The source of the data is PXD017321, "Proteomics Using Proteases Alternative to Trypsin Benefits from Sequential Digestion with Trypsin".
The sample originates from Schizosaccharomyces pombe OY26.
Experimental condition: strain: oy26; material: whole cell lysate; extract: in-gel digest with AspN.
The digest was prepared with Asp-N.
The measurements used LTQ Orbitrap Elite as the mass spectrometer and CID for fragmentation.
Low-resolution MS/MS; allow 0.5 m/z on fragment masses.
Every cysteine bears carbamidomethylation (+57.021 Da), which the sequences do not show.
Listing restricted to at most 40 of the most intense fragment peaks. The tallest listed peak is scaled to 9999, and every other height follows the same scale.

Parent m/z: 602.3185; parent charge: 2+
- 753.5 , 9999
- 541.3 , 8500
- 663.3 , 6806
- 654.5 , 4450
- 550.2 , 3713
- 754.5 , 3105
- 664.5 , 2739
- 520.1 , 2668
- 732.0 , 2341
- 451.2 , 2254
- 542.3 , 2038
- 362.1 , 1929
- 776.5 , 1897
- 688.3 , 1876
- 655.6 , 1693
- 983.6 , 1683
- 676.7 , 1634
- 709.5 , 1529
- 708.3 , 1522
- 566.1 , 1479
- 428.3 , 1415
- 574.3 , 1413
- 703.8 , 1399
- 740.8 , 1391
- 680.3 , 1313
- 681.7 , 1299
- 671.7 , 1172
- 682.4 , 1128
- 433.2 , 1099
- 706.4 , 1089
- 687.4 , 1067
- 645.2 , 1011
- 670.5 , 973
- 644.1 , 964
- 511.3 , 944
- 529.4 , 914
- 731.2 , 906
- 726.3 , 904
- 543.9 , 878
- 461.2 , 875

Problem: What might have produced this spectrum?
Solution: DKLAILVDDMA, probability 99%

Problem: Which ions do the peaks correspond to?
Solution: b7 = 753.5 | b5 = 541.3 | y6 = 663.3 | b6 = 654.5 | y5 = 550.2 | b7 isotope = 754.5 | y6 isotope = 664.5 | y4 = 451.2 | b5 isotope = 542.3 | y7 = 776.5 | b6 isotope = 655.6 | b9 = 983.6 | b4 = 428.3

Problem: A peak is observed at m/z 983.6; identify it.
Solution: The signal at m/z 983.6 corresponds to b9, namely the first 9 residues (DKLAILVDD), charge 1+.

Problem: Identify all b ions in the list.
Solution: b4, b5, b6, b7 and b9.